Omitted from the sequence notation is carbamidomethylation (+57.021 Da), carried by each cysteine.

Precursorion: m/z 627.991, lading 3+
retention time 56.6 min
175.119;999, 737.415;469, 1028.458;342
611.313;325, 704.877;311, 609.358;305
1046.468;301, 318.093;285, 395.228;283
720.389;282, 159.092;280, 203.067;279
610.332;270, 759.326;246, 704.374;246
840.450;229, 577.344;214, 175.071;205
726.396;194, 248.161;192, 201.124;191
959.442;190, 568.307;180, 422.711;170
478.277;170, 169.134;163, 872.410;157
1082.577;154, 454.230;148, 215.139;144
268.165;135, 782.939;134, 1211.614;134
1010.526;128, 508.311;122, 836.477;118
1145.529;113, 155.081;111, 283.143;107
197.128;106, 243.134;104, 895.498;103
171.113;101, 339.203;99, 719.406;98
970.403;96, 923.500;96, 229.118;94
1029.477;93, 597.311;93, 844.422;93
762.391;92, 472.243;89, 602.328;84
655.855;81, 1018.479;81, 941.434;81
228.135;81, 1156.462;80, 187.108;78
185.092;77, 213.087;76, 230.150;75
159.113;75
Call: SDDLGRDLSSVQTLFTK (99%)
Elemental formula: C80H132N22O30; Calculated mass: 1880.9480 Da; Explained intensity: 53%; Backbone bonds with an ion: 12 of 16; Stretches of unproven order: S1-D2, G5-D7, T16-K17
Explained peaks:
mz,ion
159.113,internal SV-CO
171.113,internal LG
175.071,a2+
187.108,internal SV
197.128,internal TL-H2O
201.124,internal LS
203.067,b2+
215.139,internal TL
228.135,internal VQ
229.118,internal DL
230.150,y2-H2O+
248.161,y2+
318.093,b3+
395.228,y3+
508.311,y4+
609.358,y5+
611.313,y11-NH3++
719.406,y6-H2O+
720.389,y6-NH3+
726.396,y13++
737.415,y6+
759.326,b7+
782.939,y14++
836.477,y7+
840.450,y15++
872.410,b8+
941.434,b9-H2O+
959.442,b9+
1018.479,a10+
1028.458,b10-H2O+
1046.468,b10+
1145.529,b11+

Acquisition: Protease for the digest: trypsin. Data acquired on Orbitrap Fusion Lumos.